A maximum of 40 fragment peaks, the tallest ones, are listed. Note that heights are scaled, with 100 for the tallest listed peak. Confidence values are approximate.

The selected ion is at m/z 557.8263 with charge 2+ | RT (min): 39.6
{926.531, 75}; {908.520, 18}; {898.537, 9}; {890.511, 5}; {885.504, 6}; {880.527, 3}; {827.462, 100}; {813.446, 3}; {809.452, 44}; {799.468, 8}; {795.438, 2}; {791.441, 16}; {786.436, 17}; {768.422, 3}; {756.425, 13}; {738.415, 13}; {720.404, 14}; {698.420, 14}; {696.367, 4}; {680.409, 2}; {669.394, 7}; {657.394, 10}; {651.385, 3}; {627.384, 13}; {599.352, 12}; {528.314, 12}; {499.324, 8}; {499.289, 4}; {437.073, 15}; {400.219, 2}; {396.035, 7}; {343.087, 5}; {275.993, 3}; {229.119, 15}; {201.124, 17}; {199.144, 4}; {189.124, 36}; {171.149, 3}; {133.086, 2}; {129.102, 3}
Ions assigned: 189.124 y2 | 229.119 b2 | 669.394 b7 | 756.425 b8 | 827.462 b9 | 926.531 b10 | 651.385 b7-H2O | 738.415 b8-H2O | 809.452 b9-H2O | 908.520 b10-H2O | 201.124 a2 | 799.468 a9 | 898.537 a10 | 171.149 int. VV-CO | 199.144 int. VV
Possible peptides: {"EVAKGALSAVVA": 0.90}
PTMs: none
Mass error: -1.2 ppm
Source protein: Large ribosomal subunit protein uL10 (rplJ, P0A7J5)
Precursor neutral mass: 1113.638 Da
Stretches of unproven order: E1-V2, A3-L7, V11-A12

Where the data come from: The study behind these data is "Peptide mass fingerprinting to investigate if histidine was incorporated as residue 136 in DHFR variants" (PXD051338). Taxon: Escherichia coli. Experimental condition: material: SDS-PAGE gel band of in vitro translated DHFR (PURE system); extract: in-gel Asp-N digest. The digest was prepared with Asp-N. Data acquired on Orbitrap Exploris 480.